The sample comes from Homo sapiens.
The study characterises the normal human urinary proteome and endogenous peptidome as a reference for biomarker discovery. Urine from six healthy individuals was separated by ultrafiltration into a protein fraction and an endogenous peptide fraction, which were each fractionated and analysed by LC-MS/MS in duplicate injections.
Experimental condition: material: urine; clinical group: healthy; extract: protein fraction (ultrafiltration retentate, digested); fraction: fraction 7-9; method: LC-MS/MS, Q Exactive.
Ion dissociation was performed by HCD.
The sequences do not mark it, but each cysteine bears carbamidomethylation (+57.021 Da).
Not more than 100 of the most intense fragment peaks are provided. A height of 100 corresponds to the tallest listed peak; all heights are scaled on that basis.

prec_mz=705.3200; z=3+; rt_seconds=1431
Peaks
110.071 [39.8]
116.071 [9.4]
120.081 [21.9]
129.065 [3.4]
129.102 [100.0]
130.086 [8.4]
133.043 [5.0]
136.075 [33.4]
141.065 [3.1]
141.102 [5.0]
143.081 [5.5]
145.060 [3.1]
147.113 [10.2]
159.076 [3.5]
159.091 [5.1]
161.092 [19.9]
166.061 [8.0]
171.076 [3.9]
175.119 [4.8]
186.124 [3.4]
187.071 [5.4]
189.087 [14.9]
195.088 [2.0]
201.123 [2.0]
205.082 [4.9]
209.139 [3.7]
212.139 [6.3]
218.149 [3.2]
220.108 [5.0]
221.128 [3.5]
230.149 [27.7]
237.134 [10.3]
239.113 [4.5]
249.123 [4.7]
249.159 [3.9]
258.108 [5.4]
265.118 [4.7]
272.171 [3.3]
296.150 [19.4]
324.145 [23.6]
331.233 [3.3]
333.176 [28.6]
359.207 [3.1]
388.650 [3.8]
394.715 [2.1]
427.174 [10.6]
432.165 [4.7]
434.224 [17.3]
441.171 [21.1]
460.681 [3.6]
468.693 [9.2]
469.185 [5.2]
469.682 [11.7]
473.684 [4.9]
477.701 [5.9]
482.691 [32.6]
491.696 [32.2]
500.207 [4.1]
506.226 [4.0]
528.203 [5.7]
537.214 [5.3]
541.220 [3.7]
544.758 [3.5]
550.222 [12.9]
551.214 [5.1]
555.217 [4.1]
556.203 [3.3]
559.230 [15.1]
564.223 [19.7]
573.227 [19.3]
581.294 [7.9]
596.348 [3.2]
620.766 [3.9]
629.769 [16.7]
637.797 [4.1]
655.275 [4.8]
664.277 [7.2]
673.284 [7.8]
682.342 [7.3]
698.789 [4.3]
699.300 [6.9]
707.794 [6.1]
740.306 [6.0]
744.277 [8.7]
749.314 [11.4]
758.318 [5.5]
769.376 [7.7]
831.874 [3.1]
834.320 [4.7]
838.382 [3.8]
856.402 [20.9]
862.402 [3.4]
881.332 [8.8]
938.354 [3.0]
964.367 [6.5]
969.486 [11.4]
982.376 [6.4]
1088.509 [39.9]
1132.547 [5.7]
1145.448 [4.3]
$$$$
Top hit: TSSDHTDHTYLSSTFTKGE
Estimated probability: 0.90
Runners-up: nothing close
PTMs: none; Monoisotopic mass: 2112.9236 Da; Precursor mass error: +6.9 ppm; Backbone bonds with an ion: 14 of 18; Source protein: Protein HEG homolog 1 (HEG1, Q9ULI3); Residues: 547-565; Neutral mass: 2112.938 Da; Stretches of unproven order: T1-S2, S3-D4, T6-D7, G18-E19
Annotation: [(205.08, "y2"), (333.18, "y3"), (434.22, "y4"), (581.29, "y5"), (682.34, "y6"), (769.38, "y7"), (856.40, "y8"), (969.49, "y9"), (1132.55, "y10"), (862.40, "y15 2+"), (189.09, "b2"), (528.20, "b5"), (744.28, "b7"), (881.33, "b8"), (441.17, "b8 2+"), (982.38, "b9"), (491.70, "b9 2+"), (1145.45, "b10"), (573.23, "b10 2+"), (629.77, "b11 2+"), (673.28, "b12 2+"), (187.07, "y2-H2O"), (171.08, "b2-H2O"), (258.11, "b3-H2O"), (432.17, "b8-H2O 2+"), (964.37, "b9-H2O"), (482.69, "b9-H2O 2+"), (564.22, "b10-H2O 2+"), (620.77, "b11-H2O 2+"), (664.28, "b12-H2O 2+"), (707.79, "b13-H2O 2+"), (758.32, "b14-H2O 2+"), (161.09, "a2"), (500.21, "a5"), (186.12, "int(KG)"), (201.12, "int(LS)"), (212.14, "int(TK-H2O)"), (221.13, "int(TF-CO)"), (230.15, "int(TK)"), (239.11, "int(HT)"), (249.12, "int(TF)"), (265.12, "int(TY)"), (110.07, "imm. H"), (120.08, "imm. F"), (136.08, "imm. Y")]